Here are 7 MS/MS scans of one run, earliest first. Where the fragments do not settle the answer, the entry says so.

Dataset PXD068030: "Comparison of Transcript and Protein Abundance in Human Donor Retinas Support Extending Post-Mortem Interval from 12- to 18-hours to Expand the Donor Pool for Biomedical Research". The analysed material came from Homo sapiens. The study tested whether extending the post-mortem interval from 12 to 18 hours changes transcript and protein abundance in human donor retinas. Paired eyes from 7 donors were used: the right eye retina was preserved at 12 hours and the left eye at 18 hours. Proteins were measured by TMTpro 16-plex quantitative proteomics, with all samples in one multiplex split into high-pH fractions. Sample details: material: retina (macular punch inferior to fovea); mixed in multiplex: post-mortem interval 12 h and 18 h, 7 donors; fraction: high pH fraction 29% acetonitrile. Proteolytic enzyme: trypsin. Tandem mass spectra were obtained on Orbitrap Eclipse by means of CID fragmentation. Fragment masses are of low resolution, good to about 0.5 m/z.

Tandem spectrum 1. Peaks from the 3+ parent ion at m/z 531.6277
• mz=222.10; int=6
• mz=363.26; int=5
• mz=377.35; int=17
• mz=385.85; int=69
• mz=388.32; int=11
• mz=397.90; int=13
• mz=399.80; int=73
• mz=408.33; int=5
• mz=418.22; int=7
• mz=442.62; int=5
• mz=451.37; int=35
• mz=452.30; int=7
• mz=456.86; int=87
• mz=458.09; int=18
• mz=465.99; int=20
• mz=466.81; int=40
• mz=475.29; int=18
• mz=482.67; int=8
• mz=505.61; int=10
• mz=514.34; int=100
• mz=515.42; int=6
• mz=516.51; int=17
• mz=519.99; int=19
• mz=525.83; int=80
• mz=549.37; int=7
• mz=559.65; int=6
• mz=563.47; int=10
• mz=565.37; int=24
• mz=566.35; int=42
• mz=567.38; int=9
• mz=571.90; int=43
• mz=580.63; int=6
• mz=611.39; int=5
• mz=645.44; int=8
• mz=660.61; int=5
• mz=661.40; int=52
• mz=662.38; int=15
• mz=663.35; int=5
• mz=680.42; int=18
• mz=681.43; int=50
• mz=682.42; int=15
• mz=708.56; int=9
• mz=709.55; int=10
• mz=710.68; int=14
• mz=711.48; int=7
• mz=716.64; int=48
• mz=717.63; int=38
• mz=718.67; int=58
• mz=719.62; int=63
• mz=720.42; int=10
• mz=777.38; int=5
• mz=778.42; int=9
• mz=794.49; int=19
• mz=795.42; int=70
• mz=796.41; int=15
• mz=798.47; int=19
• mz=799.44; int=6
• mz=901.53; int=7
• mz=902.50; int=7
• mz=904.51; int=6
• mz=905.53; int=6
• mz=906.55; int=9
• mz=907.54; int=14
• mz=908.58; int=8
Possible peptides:
#1 (tmtpro)-GIWHNDN(deam)K(tmtpro) [probable, 85%]
#2 (tmtpro)-GIWHN(deam)DNK(tmtpro) [unlikely, 15%]
The fragments leave the site open.
Error: +0.6 ppm
Backbone bonds with an ion: 6 of 7
Neutral mass: 1591.861 Da
Explained peaks (best match):
b6^2+	514.34
b5^2+	456.86
precursor-18^3+	525.83
b4^2+	399.80
y4	795.42
b3	661.40
y3	681.43
b7^2+	571.90
y2	566.35
y5^2+	466.81
y1	451.37
b4	798.47
b2	475.29
b3 13C	662.38
y3 13C	682.42
y4 13C	796.41
y2 13C	567.38
y4-17	778.42
y1 13C	452.30
y2-17	549.37
b4 13C	799.44
y4-18	777.38

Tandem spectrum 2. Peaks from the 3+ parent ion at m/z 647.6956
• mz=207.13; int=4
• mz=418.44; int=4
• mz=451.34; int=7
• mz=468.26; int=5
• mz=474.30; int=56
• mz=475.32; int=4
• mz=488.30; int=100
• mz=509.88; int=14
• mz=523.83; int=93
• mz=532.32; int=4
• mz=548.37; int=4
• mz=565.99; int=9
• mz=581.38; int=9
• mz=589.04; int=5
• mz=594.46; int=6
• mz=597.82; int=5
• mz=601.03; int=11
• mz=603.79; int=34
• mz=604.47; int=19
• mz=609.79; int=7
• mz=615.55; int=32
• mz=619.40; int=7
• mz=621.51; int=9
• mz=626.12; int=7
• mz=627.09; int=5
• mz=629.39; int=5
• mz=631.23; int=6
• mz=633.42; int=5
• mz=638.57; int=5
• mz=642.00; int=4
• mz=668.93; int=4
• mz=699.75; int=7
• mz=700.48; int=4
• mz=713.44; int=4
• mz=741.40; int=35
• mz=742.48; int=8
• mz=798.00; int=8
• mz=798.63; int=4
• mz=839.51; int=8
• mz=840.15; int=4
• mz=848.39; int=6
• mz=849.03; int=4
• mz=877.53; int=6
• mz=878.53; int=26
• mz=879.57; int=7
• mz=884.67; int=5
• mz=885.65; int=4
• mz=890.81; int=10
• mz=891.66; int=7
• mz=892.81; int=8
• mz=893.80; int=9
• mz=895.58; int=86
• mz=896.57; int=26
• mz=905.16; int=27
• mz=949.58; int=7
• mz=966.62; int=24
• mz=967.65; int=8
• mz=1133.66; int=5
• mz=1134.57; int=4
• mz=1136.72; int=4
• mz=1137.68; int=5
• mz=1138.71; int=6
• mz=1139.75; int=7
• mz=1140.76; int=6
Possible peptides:
#1 (tmtpro)-YIC(cam)PHAPVRPVTLN [confident, 99%]
Error: +1.2 ppm
Backbone bonds with an ion: 8 of 13
Source protein: Acyl-protein thioesterase 1 (LYPLA1, O75608)
Residues: 51-64
Species: Homo sapiens
Neutral mass: 1940.065 Da
Explained peaks:
b5^2+	488.30
b6^2+	523.83
y8	895.58
b3	741.40
b13^3+	603.79
b13^2+	905.16
y8-17	878.53
y8 13C	896.57
y9	966.62
y11^2+	601.03
b12^3+	565.99
b2	581.38
b3 13C	742.48
y9 13C	967.65
b11^2+	798.00
y8-17 13C	879.57
y9-17	949.58
b12^2+	848.39
y8-18	877.53
b1	468.26
a3	713.44

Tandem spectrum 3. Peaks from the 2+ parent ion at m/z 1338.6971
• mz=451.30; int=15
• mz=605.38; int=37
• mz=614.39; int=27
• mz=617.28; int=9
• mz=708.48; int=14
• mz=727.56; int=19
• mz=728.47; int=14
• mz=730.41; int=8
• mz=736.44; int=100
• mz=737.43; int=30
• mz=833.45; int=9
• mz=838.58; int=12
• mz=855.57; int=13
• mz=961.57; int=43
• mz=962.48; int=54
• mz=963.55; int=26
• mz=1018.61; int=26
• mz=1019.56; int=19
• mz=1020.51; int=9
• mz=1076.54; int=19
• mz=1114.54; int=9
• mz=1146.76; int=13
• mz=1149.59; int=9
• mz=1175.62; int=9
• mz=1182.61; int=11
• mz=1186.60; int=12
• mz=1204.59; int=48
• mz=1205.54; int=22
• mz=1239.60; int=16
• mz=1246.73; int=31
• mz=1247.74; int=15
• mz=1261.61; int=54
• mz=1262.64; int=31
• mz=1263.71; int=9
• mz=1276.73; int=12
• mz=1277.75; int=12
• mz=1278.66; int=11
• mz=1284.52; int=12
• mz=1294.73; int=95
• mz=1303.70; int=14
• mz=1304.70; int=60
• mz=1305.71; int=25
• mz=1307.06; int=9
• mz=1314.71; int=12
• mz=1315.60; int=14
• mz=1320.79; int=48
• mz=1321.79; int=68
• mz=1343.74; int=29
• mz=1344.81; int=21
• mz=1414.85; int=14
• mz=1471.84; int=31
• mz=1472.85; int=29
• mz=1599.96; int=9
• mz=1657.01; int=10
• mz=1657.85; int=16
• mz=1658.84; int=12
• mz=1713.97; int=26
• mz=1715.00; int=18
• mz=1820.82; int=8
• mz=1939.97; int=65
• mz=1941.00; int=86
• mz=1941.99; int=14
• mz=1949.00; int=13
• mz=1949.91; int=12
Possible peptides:
#1 (tmtpro)-ATQMPEGGQGAPPMYQLYK(tmtpro) at M+1 [confident, 99%]
Backbone bonds with an ion: 16 of 18
Source protein: DNA-dependent protein kinase catalytic subunit (PRKDC, P78527)
Residues: 945-963
Species: Homo sapiens
Neutral mass: 2675.380 Da (M+1 peak)
Explained peaks:
b4	736.44
y15 13C	1941.00
y15	1939.97
b10	1261.61
b6	962.48
b9	1204.59
y15-18^2+	961.57
b3	605.38
b10 13C	1262.64
y10	1471.84
y7	1246.73
b4 13C	737.43
y10 13C	1472.85
y8	1343.74
y2	614.39
y5	1018.61
b6 13C	963.55
y13	1713.97
b9 13C	1205.54
y8 13C	1344.81
b7	1019.56
b8	1076.54
y3	727.56
y13 13C	1715.00
b14	1657.85
y1	451.30
y7 13C	1247.74
b11-17	1315.60
y9	1414.85
b16	1949.00
y4	855.57
b16 13C	1949.91
b11-18	1314.71
b9-18	1186.60
b14 13C	1658.84
y4-17	838.58
y12	1657.01
y11	1599.96
y6	1149.59
b7 13C	1020.51
b5	833.45
b15	1820.82

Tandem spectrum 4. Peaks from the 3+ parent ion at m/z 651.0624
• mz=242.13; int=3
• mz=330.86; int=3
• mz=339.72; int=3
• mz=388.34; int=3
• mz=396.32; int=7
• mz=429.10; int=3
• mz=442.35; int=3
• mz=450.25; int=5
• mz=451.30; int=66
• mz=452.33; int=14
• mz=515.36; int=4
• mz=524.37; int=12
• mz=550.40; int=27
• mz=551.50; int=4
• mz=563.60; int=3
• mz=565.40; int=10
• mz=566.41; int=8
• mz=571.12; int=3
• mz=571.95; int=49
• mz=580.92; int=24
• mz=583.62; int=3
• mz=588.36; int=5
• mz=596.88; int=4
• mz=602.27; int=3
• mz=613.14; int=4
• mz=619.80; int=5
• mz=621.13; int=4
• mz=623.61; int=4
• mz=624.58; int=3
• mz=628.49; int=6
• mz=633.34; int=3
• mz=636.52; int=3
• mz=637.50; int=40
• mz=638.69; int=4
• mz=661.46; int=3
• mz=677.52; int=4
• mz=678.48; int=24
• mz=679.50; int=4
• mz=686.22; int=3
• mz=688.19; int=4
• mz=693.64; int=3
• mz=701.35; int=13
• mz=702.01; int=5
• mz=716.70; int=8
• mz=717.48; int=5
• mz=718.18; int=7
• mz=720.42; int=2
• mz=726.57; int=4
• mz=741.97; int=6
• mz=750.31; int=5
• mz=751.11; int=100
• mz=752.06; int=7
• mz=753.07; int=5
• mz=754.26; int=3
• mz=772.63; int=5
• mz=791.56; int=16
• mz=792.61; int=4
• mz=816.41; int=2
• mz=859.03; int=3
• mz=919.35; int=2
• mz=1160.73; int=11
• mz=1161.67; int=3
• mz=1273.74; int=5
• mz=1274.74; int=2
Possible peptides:
#1 (tmtpro)-IEQNGLALIQNK(tmtpro) at M+2 [possible, 45%]
#2 (tmtpro)-IEQNGLALQINK(tmtpro) at M+2 [unlikely, 10%]
#3 (tmtpro)-M(ox)FEK(tmtpro)LINK(tmtpro) [unlikely, 5%]
Neutral mass: 1950.165 Da (M+2 peak)
Explained peaks (best match):
y1	451.30
b8^2+ or y8-18^2+	571.95
y9^2+	637.50
y8^2+	580.92
y1 13C	452.33
y8	1160.73
y2	565.40
y10^2+	702.01
y8 13C	1161.67

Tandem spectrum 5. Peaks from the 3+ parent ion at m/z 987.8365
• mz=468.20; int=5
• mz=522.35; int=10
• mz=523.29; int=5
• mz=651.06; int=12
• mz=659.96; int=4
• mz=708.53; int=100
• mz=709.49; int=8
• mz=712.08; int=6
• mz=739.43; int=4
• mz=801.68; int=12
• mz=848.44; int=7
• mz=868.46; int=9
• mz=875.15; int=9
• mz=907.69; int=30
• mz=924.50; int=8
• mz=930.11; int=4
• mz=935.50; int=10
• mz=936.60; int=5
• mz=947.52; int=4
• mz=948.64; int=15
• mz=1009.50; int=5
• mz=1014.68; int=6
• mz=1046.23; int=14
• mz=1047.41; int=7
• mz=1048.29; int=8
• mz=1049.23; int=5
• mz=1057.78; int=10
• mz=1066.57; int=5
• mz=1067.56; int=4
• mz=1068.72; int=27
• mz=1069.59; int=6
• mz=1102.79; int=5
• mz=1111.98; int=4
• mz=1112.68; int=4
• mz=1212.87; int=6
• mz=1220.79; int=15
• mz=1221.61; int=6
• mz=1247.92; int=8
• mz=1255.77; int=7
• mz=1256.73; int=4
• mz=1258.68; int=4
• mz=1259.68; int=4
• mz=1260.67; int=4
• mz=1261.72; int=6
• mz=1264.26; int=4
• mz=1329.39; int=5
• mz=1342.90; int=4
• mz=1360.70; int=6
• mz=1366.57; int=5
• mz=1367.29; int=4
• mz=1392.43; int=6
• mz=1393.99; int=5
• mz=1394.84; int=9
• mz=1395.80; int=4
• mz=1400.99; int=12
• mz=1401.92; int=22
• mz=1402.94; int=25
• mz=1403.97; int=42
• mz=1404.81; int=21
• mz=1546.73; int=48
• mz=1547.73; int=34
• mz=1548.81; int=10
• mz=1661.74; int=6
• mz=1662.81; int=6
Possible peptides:
#1 (tmtpro)-YASIEK(tmtpro)N(deam)GEFFMSPNDFVTR [confident, 99%]
Error: +0.0 ppm
Backbone bonds with an ion: 11 of 19
Source protein: Electrogenic aspartate/glutamate antiporter SLC25A13, mitochondrial (SLC25A13, Q9UJS0)
Residues: 24-43
Species: Homo sapiens
Neutral mass: 2960.488 Da
Explained peaks:
b7^2+	708.53
y13	1546.73
y13 13C	1547.73
b11^2+	948.64
b16^2+	1220.79
b9^2+	801.68
b6^2+	651.06
y4	522.35
y8	935.50
b13^2+	1057.78
b10^2+	875.15
b5	868.46
y19^2+	1247.92
y7	848.44
y14	1661.74
y11	1360.70
y14 13C	1662.81
y9	1066.57
y8 13C	936.60
y4 13C	523.29
b4	739.43
y16^2+	1111.98
y9 13C	1067.56

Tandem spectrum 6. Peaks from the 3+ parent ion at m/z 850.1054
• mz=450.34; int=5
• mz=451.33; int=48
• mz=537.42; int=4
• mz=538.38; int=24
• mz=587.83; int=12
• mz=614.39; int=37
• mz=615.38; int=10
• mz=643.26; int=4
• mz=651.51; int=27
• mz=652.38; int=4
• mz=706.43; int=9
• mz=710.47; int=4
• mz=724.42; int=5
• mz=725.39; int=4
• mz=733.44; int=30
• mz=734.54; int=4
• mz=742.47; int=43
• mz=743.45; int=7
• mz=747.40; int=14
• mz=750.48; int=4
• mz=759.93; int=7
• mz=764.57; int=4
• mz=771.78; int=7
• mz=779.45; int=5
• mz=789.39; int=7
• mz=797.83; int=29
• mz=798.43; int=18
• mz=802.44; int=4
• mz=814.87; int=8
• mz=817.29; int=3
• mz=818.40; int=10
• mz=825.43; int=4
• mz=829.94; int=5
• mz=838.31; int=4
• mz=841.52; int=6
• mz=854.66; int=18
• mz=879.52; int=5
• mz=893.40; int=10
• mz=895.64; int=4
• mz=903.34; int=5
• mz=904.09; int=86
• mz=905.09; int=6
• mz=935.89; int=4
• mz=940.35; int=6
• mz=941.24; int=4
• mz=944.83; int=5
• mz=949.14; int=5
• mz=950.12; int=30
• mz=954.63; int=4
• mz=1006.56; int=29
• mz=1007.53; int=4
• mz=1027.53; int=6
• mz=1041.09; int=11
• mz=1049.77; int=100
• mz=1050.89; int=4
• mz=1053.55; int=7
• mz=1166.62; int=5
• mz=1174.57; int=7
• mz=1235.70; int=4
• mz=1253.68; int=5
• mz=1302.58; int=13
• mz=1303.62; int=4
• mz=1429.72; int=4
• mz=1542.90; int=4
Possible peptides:
#1 (tmtpro)-MANEYNFQYELVQYK(tmtpro) [confident, 99%]
Error: -0.8 ppm
Backbone bonds with an ion: 10 of 14
Source protein: UDP-glucose:glycoprotein glucosyltransferase 1 (UGGT1, Q9NYU2)
Residues: 1306-1320
Species: Homo sapiens
Neutral mass: 2547.294 Da
Explained peaks:
b14^2+	1049.77
b12^2+	904.09
y1	451.33
y3	742.47
y2	614.39
b9^2+ or b4-17	733.44
b10^2+	797.83
b11^2+	854.66
b8	1302.58
b7^2+	587.83
y10^2+	818.40
y2 13C	615.38
b7	1174.57
y3 13C	743.45
y4	841.52
b6	1027.53
b8 13C	1303.62
y5	954.63
b4	750.48

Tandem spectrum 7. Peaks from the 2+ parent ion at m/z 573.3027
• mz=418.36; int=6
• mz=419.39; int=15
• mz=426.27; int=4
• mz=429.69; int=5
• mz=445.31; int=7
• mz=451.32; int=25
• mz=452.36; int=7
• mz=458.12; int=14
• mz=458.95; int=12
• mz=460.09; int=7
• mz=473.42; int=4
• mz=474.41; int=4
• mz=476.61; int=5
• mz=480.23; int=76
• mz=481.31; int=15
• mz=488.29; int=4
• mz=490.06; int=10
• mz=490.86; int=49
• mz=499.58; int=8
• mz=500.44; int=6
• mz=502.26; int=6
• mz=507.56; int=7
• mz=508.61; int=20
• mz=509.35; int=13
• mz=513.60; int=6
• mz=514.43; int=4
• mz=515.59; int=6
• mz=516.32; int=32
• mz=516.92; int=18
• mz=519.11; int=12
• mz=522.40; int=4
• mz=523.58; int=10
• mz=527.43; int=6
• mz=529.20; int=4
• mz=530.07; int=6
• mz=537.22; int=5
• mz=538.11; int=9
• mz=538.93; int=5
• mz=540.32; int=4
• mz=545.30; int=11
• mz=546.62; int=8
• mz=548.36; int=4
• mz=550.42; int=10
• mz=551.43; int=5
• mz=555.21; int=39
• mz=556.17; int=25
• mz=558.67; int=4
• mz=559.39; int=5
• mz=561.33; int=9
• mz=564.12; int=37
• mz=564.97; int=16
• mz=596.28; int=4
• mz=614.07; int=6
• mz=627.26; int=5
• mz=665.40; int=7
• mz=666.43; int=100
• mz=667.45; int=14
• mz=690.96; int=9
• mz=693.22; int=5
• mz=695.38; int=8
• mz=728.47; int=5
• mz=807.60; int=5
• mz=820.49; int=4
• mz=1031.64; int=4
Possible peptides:
#1 (tmtpro)-ITFPGC(cam)F [probable, 90%]
Error: -0.3 ppm
Backbone bonds with an ion: 4 of 6
Source protein: Isopentenyl-diphosphate Delta-isomerase 1 (IDI1, Q13907)
Residues: 75-81
Species: Homo sapiens
Neutral mass: 1144.591 Da
Explained peaks:
b3	666.43
y4	480.23
precursor-18^2+	564.12
y4 13C	481.31
b3 13C	667.45
b1	418.36
y5	627.26
y6	728.47
b5	820.49